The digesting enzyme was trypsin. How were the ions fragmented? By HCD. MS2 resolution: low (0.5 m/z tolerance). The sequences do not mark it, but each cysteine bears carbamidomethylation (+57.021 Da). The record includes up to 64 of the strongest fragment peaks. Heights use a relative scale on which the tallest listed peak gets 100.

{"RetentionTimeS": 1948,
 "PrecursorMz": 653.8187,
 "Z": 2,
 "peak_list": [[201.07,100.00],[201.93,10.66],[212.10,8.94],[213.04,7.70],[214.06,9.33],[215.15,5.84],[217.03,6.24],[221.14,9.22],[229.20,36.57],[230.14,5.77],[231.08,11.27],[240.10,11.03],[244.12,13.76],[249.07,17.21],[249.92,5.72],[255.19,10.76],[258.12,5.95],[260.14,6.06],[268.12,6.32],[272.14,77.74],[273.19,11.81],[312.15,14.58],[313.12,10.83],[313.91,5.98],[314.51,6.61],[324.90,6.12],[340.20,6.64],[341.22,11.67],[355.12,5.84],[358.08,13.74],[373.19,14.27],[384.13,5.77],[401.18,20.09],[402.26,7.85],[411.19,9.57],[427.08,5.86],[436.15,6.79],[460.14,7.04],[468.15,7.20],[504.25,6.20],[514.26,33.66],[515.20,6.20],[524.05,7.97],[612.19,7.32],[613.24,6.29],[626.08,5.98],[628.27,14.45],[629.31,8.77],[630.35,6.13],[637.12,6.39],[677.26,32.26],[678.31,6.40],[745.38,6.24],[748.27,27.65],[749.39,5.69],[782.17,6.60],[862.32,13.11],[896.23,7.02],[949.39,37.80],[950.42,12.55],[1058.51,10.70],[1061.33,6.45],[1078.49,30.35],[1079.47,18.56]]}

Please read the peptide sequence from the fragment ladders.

The uncharged mass of the precursor at m/z 653.8187 (2+) is 1305.623 Da.

y series | from C-terminus | start H2O + H+ (19.018):
y2 272.14: +253.12 = a mass that would fit P + R
y3 401.18: +129.04 = E
y4 514.26: +113.08 = L/I
y5 677.26: +163.00 = Y
y6 748.27: +71.01 = A
y7 862.32: +114.05 = N
y8 949.39: +87.07 = S
y9 1078.49: +129.10 = E
MH+ - last y ion: 228.14 = a mass that would fit D + L/I, or E + V, or M + P, or N + N

Here is the b series, read from the N-terminus and starting from a proton (1.007):
b2 229.20: +228.19 = a mass that would fit D + L/I, or E + V, or M + P, or N + N
b3 358.08: +128.88 = E

These singly charged ions give only part of the sequence: (228.19 Da)ESNAYLE(253.12 Da). L = Leu or Ile.

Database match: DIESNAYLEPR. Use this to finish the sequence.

228.19: DI, 228.111 by calculation
253.12: PR, 253.154 by calculation
Whole peptide: calculated 1305.620 Da, measured 1305.623.

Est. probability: 99%
Peak labels:
201.07: a2+
272.14: y2+
949.39: y8+
229.20: b2+
514.26: y4+
677.26: y5+
1078.49: y9+
748.27: y6+
401.18: y3+
1079.47: y9+ isotope
358.08: b3+
862.32: y7+
950.42: y8+ isotope
612.19: b6-H2O+
340.20: b3-H2O+
678.31: y5+ isotope
515.20: y4+ isotope
427.08: b4-H2O+
384.13: y3-NH3+
749.39: y6+ isotope